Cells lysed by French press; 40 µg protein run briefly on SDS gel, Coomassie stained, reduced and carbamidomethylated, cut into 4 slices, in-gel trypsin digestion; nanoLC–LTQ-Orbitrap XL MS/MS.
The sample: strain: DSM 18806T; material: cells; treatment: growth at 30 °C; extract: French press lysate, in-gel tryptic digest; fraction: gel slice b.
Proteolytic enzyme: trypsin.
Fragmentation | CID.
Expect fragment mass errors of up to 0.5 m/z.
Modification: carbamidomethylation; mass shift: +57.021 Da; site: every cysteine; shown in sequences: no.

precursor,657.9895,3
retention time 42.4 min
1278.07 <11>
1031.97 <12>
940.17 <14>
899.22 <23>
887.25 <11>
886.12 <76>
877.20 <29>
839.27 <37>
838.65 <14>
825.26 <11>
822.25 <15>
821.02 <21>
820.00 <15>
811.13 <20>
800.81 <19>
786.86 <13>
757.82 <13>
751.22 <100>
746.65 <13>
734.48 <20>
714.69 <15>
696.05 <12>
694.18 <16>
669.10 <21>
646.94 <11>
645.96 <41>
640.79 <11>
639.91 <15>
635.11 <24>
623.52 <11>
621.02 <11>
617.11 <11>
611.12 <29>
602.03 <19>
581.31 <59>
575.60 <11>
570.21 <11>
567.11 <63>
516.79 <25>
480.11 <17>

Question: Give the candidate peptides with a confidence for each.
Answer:
1) SIDTSMGFTPLAGITM[Oxidation]GTR (confidence 99%)

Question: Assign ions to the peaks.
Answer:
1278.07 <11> none
1031.97 <12> none
940.17 <14> b9
899.22 <23> b18(2+)
887.25 <11> none
886.12 <76> y17(2+)
877.20 <29> none
839.27 <37> b8
838.65 <14> none
825.26 <11> none
822.25 <15> y8
821.02 <21> none
820.00 <15> none
811.13 <20> none
800.81 <19> none
786.86 <13> none
757.82 <13> none
751.22 <100> y7
746.65 <13> b15(2+)
734.48 <20> none
714.69 <15> none
696.05 <12> none
694.18 <16> y6
669.10 <21> y13(2+)
646.94 <11> none
645.96 <41> none
640.79 <11> none
639.91 <15> b13(2+)
635.11 <24> b6
623.52 <11> none
621.02 <11> none
617.11 <11> b6-18
611.12 <29> b12(2+)
602.03 <19> none
581.31 <59> y5
575.60 <11> b11(2+)
570.21 <11> none
567.11 <63> y11(2+)
516.79 <25> y10(2+)
480.11 <17> y4

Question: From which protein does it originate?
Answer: Acetate kinase (ackA, A0A2T5IR71), residues 222 to 240.

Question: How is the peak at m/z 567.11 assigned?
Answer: mz=567.11; ion=y11(2+); description=the last 11 residues (TPLAGITMGTR), charge 2+